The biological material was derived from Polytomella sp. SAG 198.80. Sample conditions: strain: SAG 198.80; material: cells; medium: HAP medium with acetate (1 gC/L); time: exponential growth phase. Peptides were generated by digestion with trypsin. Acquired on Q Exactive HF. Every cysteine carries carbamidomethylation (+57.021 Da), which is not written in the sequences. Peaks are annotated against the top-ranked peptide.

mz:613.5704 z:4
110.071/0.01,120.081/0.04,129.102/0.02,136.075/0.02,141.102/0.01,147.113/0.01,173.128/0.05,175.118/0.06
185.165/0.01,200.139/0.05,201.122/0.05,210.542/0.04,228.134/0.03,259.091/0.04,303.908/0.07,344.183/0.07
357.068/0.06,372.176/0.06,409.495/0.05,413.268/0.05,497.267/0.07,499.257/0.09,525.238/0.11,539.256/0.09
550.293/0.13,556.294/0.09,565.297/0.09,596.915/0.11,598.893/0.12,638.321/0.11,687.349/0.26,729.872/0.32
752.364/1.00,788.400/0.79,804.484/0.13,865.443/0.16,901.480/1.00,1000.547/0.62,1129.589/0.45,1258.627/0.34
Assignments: 175.118: y1; 550.293: y4; 687.349: y5; 344.183: y5²⁺; 788.400: y6; 901.480: y7; 1000.547: y8; 1129.589: y9; 565.297: y9²⁺; 1258.627: y10; 729.872: y12²⁺; 228.134: b2; 539.256: b5; 638.321: b6; 752.364: b7; 865.443: b8; 556.294: y9-H2O²⁺; 200.139: a2; 173.128: int LS-CO; 201.122: int LS; 259.091: int EE; 372.176: int LEE; 110.071: Imm-H; 120.081: Imm-F
Rank 1: NLSHSVNIQSLEEVITHFLDR
ID confidence: 99%
Runners-up: nothing close
Intensity explained: 86% | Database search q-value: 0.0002 | From protein: PCI domain-containing protein (PPAR00522_LOCUS13665, A0A7S0YIT4) | Neutral mass: 2450.252 Da | Order taken from the database: N1-L2, S3-S5, S10-L11, F18-D20